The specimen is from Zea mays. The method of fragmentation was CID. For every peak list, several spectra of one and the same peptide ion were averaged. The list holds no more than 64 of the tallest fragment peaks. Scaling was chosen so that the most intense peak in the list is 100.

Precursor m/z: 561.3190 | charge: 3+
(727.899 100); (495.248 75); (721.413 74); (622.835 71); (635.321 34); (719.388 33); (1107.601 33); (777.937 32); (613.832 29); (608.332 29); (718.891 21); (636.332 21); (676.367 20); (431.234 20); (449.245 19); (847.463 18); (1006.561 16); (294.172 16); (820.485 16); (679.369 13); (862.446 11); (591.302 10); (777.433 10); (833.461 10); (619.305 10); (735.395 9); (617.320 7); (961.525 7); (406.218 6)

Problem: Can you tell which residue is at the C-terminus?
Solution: K (lysine).

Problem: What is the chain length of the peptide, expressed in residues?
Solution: Number of residues: 15.

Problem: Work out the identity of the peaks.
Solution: 294.172 -> y2; 449.245 -> int PIHT; 495.248 -> y4; 591.302 -> y5-NH3; 608.332 -> y5; 613.832 -> y10-H2O^2+; 622.835 -> y10^2+; 635.321 -> int PIHTW; 636.332 -> int PIHTW isotope; 676.367 -> b7; 679.369 -> y11^2+; 718.891 -> y12-H2O^2+; 719.388 -> y12-NH3^2+; 721.413 -> y6; 727.899 -> y12^2+; 777.433 -> y13^2+; 820.485 -> y7; 862.446 -> b8; 1006.561 -> y8; 1107.601 -> y9

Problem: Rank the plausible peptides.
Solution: GAVPIHTWVLISNFK (prob. 99%)